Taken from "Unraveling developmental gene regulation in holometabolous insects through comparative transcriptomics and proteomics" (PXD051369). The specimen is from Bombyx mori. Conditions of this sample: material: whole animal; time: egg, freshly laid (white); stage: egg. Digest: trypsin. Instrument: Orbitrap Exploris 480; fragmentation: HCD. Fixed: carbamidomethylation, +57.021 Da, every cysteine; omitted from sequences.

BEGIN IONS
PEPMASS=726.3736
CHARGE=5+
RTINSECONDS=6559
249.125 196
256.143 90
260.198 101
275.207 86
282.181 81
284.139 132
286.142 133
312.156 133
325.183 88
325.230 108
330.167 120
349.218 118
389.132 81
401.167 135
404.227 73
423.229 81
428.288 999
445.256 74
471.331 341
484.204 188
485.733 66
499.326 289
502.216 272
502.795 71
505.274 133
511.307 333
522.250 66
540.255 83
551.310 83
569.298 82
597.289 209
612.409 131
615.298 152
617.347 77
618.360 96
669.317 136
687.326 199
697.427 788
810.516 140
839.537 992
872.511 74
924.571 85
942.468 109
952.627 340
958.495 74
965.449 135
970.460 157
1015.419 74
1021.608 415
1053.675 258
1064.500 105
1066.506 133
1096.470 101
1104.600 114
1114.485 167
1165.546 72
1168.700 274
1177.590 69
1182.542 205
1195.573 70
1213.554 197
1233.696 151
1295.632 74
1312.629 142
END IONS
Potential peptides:
1. FTYTDHYSVVVLPGFHTFPWPDPNLPEPVKK: 90%
Mods: none | Calculated mass: 3626.8238 Da | Precursor mass error: +2.1 ppm | Bonds covered: 11 of 30 | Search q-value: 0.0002 | Source protein: Ubiquitin carboxyl-terminal hydrolase (A0A8R2AHL9) | Observed mass: 3626.832 Da | Residues the ladder does not order: F1-T2, Y3-S8, L12-W20, P21-D22, P23-N24, P26-E27, P28-V29
Fragment ions:
mz,ion
249.125,b2
275.207,y2
349.218,y6²⁺
471.331,y4
502.795,y9-NH3²⁺
511.307,y9²⁺
540.255,internal-PGFHT
617.347,y11²⁺
687.326,internal-PGFHTF
697.427,y6
810.516,y7
1015.419,b8
1021.608,y9
1096.470,b9-H2O
1114.485,b9
1213.554,b10
1233.696,y11
1312.629,b11